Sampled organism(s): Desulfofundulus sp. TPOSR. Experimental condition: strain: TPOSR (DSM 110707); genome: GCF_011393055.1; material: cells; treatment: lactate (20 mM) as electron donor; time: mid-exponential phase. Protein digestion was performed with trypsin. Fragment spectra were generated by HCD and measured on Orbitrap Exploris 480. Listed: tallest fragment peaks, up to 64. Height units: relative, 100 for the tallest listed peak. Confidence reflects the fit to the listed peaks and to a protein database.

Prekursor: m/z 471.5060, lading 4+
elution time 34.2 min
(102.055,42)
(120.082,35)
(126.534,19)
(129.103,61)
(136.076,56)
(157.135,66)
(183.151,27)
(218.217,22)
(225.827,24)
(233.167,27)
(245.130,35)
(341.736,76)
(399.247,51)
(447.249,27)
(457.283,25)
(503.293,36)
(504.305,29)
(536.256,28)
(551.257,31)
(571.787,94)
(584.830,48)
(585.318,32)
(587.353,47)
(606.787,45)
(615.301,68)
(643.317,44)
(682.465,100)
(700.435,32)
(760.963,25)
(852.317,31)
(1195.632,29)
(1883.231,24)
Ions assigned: [(102.055, "imm. E"), (120.082, "imm. F"), (129.103, "y1-H2O"), (136.076, "imm. Y"), (457.283, "b4"), (503.293, "y8^2+"), (584.830, "y9^2+")]
Likeliest peptide: KSQLEEYLFRIEEAK
Confidence: low